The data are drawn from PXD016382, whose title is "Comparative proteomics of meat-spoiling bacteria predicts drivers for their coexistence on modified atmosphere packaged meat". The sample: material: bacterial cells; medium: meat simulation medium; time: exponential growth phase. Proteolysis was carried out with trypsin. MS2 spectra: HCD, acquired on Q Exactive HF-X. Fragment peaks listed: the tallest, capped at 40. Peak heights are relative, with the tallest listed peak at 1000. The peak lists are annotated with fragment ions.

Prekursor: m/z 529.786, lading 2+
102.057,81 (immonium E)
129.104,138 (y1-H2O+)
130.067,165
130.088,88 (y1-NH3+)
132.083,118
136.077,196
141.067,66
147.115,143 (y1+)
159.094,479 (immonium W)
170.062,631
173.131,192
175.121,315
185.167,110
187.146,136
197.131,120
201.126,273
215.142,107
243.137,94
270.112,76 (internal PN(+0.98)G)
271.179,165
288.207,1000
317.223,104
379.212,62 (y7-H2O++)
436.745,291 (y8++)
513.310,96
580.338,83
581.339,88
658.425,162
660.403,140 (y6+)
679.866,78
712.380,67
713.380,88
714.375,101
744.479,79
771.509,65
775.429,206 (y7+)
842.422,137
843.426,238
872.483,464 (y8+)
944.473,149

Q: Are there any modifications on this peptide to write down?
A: Yes, it bears deamidation on N3.

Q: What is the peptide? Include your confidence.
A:
- WPN(+0.98)GLETIK, 0.99

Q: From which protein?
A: Bifunctional oligoribonuclease/PAP phosphatase NrnA (KII88_03330, A0AB35FY30, Leuconostoc gelidum), residues 99 to 107 (not unique: other genes encoding it, 2).

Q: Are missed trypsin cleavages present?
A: No missed sites.

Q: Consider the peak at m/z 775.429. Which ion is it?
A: The ion observed at m/z 775.429 is y7+. It represents the last 7 residues (NGLETIK), charge 1+.

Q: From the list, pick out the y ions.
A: y1, y6, y7 and y8.